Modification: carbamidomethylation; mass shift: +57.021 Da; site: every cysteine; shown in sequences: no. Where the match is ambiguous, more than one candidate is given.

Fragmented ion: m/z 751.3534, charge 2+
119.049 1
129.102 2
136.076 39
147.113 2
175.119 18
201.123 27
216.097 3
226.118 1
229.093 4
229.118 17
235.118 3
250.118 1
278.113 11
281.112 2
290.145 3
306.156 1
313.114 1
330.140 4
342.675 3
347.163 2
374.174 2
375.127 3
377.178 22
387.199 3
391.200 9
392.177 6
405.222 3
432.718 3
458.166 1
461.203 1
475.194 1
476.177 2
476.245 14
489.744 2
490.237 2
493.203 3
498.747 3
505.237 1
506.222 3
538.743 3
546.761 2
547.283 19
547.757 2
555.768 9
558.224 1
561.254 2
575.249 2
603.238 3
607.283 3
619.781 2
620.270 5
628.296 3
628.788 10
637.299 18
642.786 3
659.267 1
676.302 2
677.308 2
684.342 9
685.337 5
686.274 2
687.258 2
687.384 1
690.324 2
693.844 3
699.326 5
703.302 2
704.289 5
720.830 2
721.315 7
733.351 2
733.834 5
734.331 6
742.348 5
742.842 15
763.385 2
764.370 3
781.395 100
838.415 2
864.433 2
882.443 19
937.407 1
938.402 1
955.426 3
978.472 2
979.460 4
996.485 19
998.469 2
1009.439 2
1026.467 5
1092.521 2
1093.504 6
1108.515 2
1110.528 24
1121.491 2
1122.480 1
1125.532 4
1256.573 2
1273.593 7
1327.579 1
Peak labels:
  175.119 y_1 +R
  290.145 y_2 +D
  377.178 y_3 +S
  476.245 y_4 +V
  547.283 y_5 +A
  684.342 y_6 +H
  342.675 y_6(2+)
  781.395 y_7 +P
  391.200 y_7(2+)
  882.443 y_8 +T
  996.485 y_9 +N
  498.747 y_9(2+)
  1110.528 y_10 +N
  555.768 y_10(2+)
  1273.593 y_11 +Y
  637.299 y_11(2+)
  693.844 y_12(2+) +L
  229.118 b_2 +DL
  392.177 b_3 +Y
  506.222 b_4 +N
  620.270 b_5 +N
  721.315 b_6 +T
  955.426 b_8 +PH
  1026.467 b_9 +A
  1125.532 b_10 +V
  1327.579 b_12 +SD
  763.385 y_7-H2O
  764.370 y_7-NH3
  864.433 y_8-H2O
  432.718 y_8-H2O(2+)
  978.472 y_9-H2O
  979.460 y_9-NH3
  489.744 y_9-H2O(2+)
  490.237 y_9-NH3(2+)
  1092.521 y_10-H2O
  1093.504 y_10-NH3
  546.761 y_10-H2O(2+)
  1256.573 y_11-NH3
  628.296 y_11-H2O(2+)
  628.788 y_11-NH3(2+)
  374.174 b_3-H2O
  603.238 b_5-NH3
  703.302 b_6-H2O
  704.289 b_6-NH3
  937.407 b_8-H2O
  938.402 b_8-NH3
  1009.439 b_9-NH3
  1108.515 b_10-NH3
  201.123 a_2
  998.469 a_9
  742.348 precursor-H2O(2+)
  742.842 precursor-NH3(2+)
  216.097 NT internal
  229.093 NN internal
  235.118 PH internal
  250.118 YN-CO internal
  278.113 YN internal
  306.156 PHA internal
  330.140 NNT internal
  405.222 PHAV internal
  493.203 YNNT internal
  505.237 LYNN internal
  607.283 PHAVSD internal
  136.076 Imm-Y
Matches:
- DLYNNTPHAVSDR (prob. 0.99)
Monoisotopic mass: 1500.6957 Da; Organism: Segatella baroniae; Neutral mass: 1500.692 Da

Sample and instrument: The sample under study is from Segatella baroniae B14. Sample details: strain: B14; material: cells; medium: M2-B. Protein digestion was performed with trypsin. Spectra were recorded on Q Exactive HF using HCD fragmentation.